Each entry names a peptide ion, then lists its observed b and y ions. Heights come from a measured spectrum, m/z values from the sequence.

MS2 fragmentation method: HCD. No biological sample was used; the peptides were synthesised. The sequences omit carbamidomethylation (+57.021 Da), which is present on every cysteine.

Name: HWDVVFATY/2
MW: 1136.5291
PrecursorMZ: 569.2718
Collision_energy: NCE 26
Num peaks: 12
182.081 100 y1
283.129 38 y2
324.146 3 b2
354.166 2 y3
392.692 10 b6++
428.211 12 b7++
478.735 7 b8++
501.234 3 y4
538.241 5 b4
637.309 31 b5
784.378 29 b6
855.415 51 b7

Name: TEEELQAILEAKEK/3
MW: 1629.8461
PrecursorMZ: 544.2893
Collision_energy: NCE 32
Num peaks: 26
147.113 9 y1
231.098 62 b2
276.155 9 y2
359.211 10 y6++
360.140 10 b3
404.250 14 y3
415.753 4 y7++
451.271 5 y8++
475.287 37 y4
489.183 16 b4
515.301 7 y9++
571.843 16 y10++
602.267 13 b5
604.330 48 y5
636.364 9 y11++
700.885 29 y12++
717.414 100 y6
730.325 11 b6
765.406 7 y13++
801.362 17 b7
830.498 37 y7
901.535 57 y8
914.447 2 b8
1029.594 18 y9
1142.678 8 y10
1271.721 2 y11

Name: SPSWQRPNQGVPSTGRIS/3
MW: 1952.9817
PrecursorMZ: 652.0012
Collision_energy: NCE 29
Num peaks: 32
106.050 1 y1
185.092 13 b2
219.134 1 y2
272.124 5 b3
359.198 40 y7++
371.685 1 b6++
408.732 1 y8++
432.257 1 y4
458.203 1 b4
477.233 1 b8++
533.304 5 y5
541.262 4 b9++
569.773 27 b10++
586.262 1 b5
606.820 1 y12++
619.307 14 b11++
620.336 11 y6
684.871 7 y13++
717.389 100 y7
742.363 3 b6
748.900 16 y14++
816.457 2 y8
841.940 14 y15++
868.435 1 b16++
873.479 4 y9
885.456 28 y16++
933.982 1 y17++
953.459 1 b8
1001.537 1 y10
1138.539 6 b10
1212.633 1 y12
1237.607 9 b11

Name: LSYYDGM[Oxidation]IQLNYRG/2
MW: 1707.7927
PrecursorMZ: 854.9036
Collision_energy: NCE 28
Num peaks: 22
201.123 22 b2
232.140 18 y2
364.187 22 b3
395.204 31 y3
509.247 61 y4
527.250 4 b4
622.331 73 y5
642.277 11 b5
673.314 24 y11++
750.389 97 y6
754.846 34 y12++
798.362 6 y13++
846.334 9 b7
863.473 60 y7
959.418 5 b8
1010.509 14 y8
1067.530 69 y9
1087.476 7 b9
1182.557 100 y10
1345.620 48 y11
1508.684 9 y12
1595.716 5 y13

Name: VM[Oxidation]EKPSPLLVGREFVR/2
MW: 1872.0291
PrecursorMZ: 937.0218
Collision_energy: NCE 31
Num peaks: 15
175.119 38 y1
247.111 11 b2
376.154 13 b3
421.256 16 y3
550.298 4 y4
593.359 6 y10++
685.401 32 y12++
749.449 100 y13++
763.421 7 y6
813.970 21 y14++
862.489 13 y7
887.488 8 y15++
1185.710 6 y10
1369.795 29 y12
1698.925 4 b15

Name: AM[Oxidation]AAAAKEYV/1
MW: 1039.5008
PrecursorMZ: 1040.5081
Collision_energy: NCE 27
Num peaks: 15
219.080 12 b2
281.150 2 y2
290.117 23 b3
361.154 39 b4
410.192 3 y3
432.191 64 b5
503.228 58 b6
538.287 70 y4
609.324 44 y5
631.323 21 b7
680.361 23 y6
751.398 8 y7
760.366 100 b8
822.436 12 y8
923.429 58 b9

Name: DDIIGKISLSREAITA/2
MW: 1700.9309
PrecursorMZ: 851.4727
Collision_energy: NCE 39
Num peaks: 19
191.103 20 y2
231.061 59 b2
344.145 100 b3
457.229 10 b4
514.251 3 b5
660.367 6 y6
664.364 5 b12++
699.883 4 b13++
747.400 20 y7
755.430 9 b7
756.425 3 b14++
860.484 15 y8
947.516 90 y9
1042.578 5 b10
1060.600 82 y10
1188.695 18 y11
1245.716 84 y12
1358.800 13 y13
1398.759 1 b13

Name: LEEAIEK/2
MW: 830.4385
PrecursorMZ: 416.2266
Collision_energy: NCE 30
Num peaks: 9
147.113 44 y1
243.134 51 b2
276.155 45 y2
372.177 7 b3
389.239 19 y3
443.214 11 b4
460.277 30 y4
589.319 100 y5
718.362 99 y6

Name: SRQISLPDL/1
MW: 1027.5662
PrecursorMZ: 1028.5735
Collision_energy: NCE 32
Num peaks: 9
244.140 8 b2
344.182 16 y3
372.199 5 b3
485.283 5 b4
572.315 8 b5
685.399 18 b6
782.452 2 b7
897.479 100 b8
941.541 1 y8

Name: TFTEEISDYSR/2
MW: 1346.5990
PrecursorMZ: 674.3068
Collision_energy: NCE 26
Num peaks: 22
175.119 3 y1
249.123 46 b2
262.151 5 y2
314.140 1 y5++
350.171 12 b3
370.682 1 y6++
425.214 11 y3
435.204 1 y7++
479.214 4 b4
499.725 1 y8++
540.241 13 y4
550.249 10 y9++
608.256 9 b5
623.783 3 y10++
627.273 62 y5
721.340 3 b6
740.357 43 y6
808.372 1 b7
869.400 50 y7
998.443 37 y8
1099.490 100 y9
1246.559 1 y10

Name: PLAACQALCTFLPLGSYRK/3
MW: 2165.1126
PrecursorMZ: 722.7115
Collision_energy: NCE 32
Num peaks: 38
147.113 3 y1
211.144 20 b2
277.158 1 y4++
282.181 10 b3
303.214 1 y2
305.669 1 y5++
353.218 5 b4
362.211 2 y6++
410.737 41 y7++
466.277 2 y3
467.279 7 y8++
513.249 4 b5
540.814 1 y9++
553.309 3 y4
591.338 1 y10++
610.331 23 y5
641.308 8 b6
671.353 2 y11++
712.345 19 b7
727.895 1 y12++
763.413 2 y13++
820.468 100 y7
825.429 15 b8
827.443 3 y14++
907.458 2 y15++
933.552 13 y8
942.977 3 y16++
978.495 7 y17++
985.459 4 b9
1035.037 2 y18++
1080.620 5 y9
1086.507 7 b10
1181.668 5 y10
1233.575 3 b11
1341.698 4 y11
1346.660 1 b12
1454.782 2 y12
1525.820 1 y13